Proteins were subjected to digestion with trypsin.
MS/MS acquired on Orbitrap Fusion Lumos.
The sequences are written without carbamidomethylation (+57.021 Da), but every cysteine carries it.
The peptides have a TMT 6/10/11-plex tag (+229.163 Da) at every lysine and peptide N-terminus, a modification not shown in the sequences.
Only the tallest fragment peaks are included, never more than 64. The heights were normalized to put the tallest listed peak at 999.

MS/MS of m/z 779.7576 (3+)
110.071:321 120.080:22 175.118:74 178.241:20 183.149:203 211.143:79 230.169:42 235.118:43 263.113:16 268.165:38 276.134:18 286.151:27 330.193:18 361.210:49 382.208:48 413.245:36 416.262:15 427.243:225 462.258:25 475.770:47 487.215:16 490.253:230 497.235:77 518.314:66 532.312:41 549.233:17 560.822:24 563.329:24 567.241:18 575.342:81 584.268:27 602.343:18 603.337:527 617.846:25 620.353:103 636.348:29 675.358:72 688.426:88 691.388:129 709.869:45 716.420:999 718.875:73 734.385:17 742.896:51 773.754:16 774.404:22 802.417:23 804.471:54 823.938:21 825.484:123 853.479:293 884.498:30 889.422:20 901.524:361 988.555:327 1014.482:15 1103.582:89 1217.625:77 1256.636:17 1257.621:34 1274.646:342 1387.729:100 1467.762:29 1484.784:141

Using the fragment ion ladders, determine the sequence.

From precursor m/z 779.7576 and charge 3+, the neutral mass comes to 2336.251 Da.

y series, read from the C-terminus, beginning at water plus a proton (19.018):
y1 175.118: +156.100 = R
y3 416.262: +241.144 = a gap that could be L/I + Q
y4 563.329: +147.067 = F
y5 620.353: +57.024 = G
y6 691.388: +71.035 = A
y7 804.471: +113.083 = L/I
y8 901.524: +97.053 = P
y9 988.555: +87.031 = S
y10 1103.582: +115.027 = D
y11 1217.625: +114.043 = N
y12 1274.646: +57.021 = G
y13 1387.729: +113.083 = L/I
y14 1484.784: +97.055 = P
Delta mass, final y ion to intact peptide (MH+): 852.47 = a gap (residues unknown)

For the b series, read from the N-terminus and start from a proton (1.007):
b1 361.210: +360.203 = M with the terminal +229.16
b2 490.253: +129.043 = E
b3 603.337: +113.084 = L/I
b4 716.420: +113.083 = L/I
b5 853.479: +137.059 = H

From these steps alone: MELLHPLGNDSPLAGF[241.144 Da]R. L is written for L/I.

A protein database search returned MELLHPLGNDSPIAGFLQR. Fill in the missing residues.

241.144: LQ, 241.143 by calculation
The peptide's calculated mass is 2336.251 Da.

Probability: 99%
Ions assigned: 110.071 = imm. H, 120.080 = imm. F, 175.118 = y1, 183.149 = internal PL-CO, 211.143 = internal PL, 230.169 = intact tag, 235.118 = internal HP, 268.165 = internal PLG, 276.134 = internal AGF, 286.151 = y2-NH3, 361.210 = b1, 382.208 = internal PLGN, 416.262 = y3, 427.243 = b5^2, 462.258 = a2, 475.770 = b6^2, 490.253 = b2, 497.235 = internal PLGND, 532.312 = b7^2, 560.822 = b8^2, 563.329 = y4, 575.342 = a3, 584.268 = internal PLGNDS, 603.337 = b3, 617.846 = b9^2, 620.353 = y5, 675.358 = b10^2, 688.426 = a4, 691.388 = y6, 709.869 = b11-H2O^2, 716.420 = b4, 718.875 = b11^2, 734.385 = y14-NH3^2, 742.896 = y14^2, 773.754 = p-H2O^3, 802.417 = y15-H2O^2, 804.471 = y7, 823.938 = b13^2, 825.484 = a5, 853.479 = b5, 884.498 = y8-NH3, 901.524 = y8, 988.555 = y9, 1103.582 = y10, 1217.625 = y11, 1256.636 = y12-H2O, 1257.621 = y12-NH3, 1274.646 = y12, 1387.729 = y13, 1467.762 = y14-NH3, 1484.784 = y14